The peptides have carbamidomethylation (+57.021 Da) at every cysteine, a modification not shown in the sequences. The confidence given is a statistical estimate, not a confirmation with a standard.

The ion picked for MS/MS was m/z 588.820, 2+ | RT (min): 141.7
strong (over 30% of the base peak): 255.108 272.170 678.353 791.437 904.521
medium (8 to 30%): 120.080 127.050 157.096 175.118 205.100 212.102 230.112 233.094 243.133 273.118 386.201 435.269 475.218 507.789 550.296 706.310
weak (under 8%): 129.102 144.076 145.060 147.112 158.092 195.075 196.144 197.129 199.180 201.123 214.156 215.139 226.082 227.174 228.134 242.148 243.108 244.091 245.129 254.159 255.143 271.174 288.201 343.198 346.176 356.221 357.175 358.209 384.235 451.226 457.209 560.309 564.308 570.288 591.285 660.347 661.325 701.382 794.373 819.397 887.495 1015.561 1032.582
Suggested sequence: (carb)-TQIIQDFLR - high
Theoretical neutral mass: 1175.6299 Da | From protein: DNA ligase 3 (LIG3, P49916) | Position in protein: 283-291 | Species: Homo sapiens | Order not fixed by the main ion series: none
Marked peaks: y6+ 791.437, y7+ 904.521, y5+ 678.353, b2-H2O+ 255.108, y1+ 175.118, y3+ 435.269, b2+ 273.118, y4+ 550.296, b3+ 386.201, imm. F 120.080, y8-H2O++ 507.789, y5-NH3+ 661.325, internal II-CO 199.180, internal II 227.174, y2+ 288.201, y5-H2O+ 660.347, internal QI 242.148, a3+ 358.209, y8-NH3+ 1015.561, internal QI-CO 214.156, internal IQD 357.175, y2-NH3+ 271.174, internal QD 244.091, b1+ 145.060, y7-NH3+ 887.495, y1-NH3+ 158.092, y8+ 1032.582

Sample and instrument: Biological source: Homo sapiens. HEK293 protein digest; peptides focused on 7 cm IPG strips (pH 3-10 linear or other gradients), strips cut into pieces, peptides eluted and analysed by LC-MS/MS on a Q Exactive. For digestion, trypsin was used. Fragmentation | HCD.